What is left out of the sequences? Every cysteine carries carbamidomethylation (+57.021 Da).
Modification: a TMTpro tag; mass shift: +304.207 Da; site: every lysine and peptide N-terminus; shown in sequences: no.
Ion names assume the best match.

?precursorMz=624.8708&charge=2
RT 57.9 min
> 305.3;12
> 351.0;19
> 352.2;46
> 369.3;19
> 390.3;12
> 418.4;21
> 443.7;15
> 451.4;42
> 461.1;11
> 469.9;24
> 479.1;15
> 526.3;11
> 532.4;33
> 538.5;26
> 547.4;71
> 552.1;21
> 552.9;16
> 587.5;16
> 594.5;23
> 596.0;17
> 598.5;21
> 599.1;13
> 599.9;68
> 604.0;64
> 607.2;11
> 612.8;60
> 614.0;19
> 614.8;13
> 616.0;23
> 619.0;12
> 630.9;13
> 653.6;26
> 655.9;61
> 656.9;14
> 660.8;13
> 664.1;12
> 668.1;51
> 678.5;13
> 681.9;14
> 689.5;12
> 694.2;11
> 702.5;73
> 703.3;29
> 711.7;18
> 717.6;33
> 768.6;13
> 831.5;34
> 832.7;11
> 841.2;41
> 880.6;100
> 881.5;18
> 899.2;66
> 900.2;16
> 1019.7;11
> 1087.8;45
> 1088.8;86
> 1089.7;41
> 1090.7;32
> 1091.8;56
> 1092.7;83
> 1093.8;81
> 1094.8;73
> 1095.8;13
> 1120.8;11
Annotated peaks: 369.3 [y3]; 532.4 [y4]; 702.5 [y6]; 831.5 [y7]; 418.4 [b1]; 547.4 [b2]; 717.6 [b4]; 880.6 [b5]; 390.3 [a1]; 616.0 [prec-H2O^2+]; 703.3 [y6 M+1]; 832.7 [y7 M+1]; 881.5 [b5 M+1]
First choice: IEGLYPPR - highly likely
PTMs: only the fixed ones
Molecular formula: C52[13C]7H94N12[15N]2O15
Precursor error: +5.7 ppm
Cleavages seen: 4 of 7
Protein match: TBC1 domain family member 4 (TBC1D4, O60343)
Precursor neutral mass: 1247.727 Da

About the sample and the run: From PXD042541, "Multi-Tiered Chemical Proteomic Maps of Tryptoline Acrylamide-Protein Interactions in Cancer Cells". Source organism: Homo sapiens. Sample details: strain: Ramos; material: cells. Digest: trypsin. Spectra were acquired by CID fragmentation. MS2 resolution: low (0.5 m/z tolerance).